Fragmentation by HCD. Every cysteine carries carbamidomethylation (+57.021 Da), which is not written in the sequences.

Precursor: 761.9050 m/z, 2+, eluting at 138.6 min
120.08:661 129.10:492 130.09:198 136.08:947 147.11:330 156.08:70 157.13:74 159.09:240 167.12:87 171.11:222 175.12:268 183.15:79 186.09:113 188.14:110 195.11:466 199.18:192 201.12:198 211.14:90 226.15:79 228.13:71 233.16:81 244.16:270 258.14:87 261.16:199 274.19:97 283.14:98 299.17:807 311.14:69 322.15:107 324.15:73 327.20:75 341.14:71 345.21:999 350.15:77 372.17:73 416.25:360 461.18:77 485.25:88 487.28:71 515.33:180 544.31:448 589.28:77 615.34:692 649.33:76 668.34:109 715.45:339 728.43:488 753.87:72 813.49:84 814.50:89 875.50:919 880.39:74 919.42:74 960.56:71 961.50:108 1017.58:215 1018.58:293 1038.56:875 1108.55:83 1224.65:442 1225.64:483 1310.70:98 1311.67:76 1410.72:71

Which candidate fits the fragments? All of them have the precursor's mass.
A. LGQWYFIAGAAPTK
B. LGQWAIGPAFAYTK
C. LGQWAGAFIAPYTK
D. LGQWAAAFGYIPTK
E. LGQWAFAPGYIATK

A fits best. Ion types: b and y; matched: 13 for A, 6 for B, 6 for C, 7 for D and 6 for E.

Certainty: confident
Peak annotations:
147.11 → y1
345.21 → y3
416.25 → y4
487.28 → y5
544.31 → y6
615.34 → y7
728.43 → y8
875.50 → y9
1038.56 → y10
1224.65 → y11
171.11 → b2
299.17 → b3
485.25 → b4
129.10 → y1-H2O
130.09 → y1-NH3
327.20 → y3-H2O
668.34 → y12-NH3^2+
961.50 → b8-H2O
186.09 → GQ internal
233.16 → FI-CO internal
261.16 → FI internal
283.14 → YF-CO internal
311.14 → YF internal
322.15 → WY-CO internal
350.15 → WY internal
372.17 → GQW internal
120.08 → immonium F
136.08 → immonium Y
159.09 → immonium W